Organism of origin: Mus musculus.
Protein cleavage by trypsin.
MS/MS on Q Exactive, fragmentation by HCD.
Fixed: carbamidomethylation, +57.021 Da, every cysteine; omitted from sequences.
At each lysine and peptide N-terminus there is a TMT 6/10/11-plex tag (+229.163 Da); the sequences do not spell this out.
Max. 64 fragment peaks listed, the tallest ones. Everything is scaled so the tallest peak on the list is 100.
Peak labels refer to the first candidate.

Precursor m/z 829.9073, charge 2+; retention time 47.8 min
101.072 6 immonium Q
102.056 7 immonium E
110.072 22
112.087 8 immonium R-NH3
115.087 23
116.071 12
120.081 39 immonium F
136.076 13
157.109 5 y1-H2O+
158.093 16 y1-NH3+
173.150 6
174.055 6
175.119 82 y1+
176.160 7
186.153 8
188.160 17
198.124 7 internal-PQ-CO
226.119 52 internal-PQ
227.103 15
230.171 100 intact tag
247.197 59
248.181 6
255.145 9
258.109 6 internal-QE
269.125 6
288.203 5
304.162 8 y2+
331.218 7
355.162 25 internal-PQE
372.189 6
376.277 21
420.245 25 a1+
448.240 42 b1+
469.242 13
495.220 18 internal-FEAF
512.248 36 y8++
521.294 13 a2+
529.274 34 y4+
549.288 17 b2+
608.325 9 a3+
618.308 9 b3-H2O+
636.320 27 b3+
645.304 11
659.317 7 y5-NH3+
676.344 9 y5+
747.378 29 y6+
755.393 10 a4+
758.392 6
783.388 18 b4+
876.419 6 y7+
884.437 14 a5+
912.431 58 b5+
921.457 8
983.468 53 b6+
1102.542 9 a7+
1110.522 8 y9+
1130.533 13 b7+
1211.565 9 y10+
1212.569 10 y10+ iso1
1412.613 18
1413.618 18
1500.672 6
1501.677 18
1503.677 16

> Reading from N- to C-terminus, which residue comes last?
Arginine, R.

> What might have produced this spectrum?
W(+31.99)TSFEAFPQER (probable)

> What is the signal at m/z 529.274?
The ion observed at m/z 529.274 is y4+. It represents the last 4 residues (PQER), charge 1+.

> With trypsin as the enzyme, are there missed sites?
It has none.

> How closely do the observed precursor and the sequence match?
+3.7 ppm, based on a calculated m/z of 829.9042.

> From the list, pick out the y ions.
y1, y2, y4, y5, y6, y7, y8, y9 and y10.